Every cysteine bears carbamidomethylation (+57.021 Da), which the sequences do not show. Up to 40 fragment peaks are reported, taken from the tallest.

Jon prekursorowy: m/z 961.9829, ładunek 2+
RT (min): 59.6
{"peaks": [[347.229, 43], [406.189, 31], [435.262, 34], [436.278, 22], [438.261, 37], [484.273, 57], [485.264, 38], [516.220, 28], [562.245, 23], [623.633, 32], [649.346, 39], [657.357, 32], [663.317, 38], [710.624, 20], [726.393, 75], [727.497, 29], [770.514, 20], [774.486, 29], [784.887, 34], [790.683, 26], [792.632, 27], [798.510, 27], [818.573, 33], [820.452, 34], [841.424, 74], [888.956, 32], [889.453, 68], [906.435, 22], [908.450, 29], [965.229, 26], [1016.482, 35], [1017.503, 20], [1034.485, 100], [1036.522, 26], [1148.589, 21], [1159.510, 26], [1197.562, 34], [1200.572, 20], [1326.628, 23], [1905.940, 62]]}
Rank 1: LELEIQYQEQTNSSLK [90%]
PTMs: none
Elemental formula: C83H135N21O31
Monoisotopic mass: 1921.9633 Da
Explained intensity: 40%
Backbone bonds with an ion: 7 of 15
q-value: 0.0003
Species: Bos taurus
Measured neutral mass: 1921.951 Da
Assignments:
y_9 1034.49
b_6 726.39
b_7 889.45
internal LEIQ 484.27
y_3 347.23
y_6 649.35
b_4 485.26
y_11^2+ 663.32
y_9-H2O 1016.48
y_10 1197.56
y_8 906.44
y_9-NH3 1017.50

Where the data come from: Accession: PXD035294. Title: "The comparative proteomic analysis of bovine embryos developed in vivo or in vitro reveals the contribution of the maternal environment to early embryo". The sample was prepared from Bos taurus. Proteins were cut into peptides with trypsin. Which instrument? timsTOF.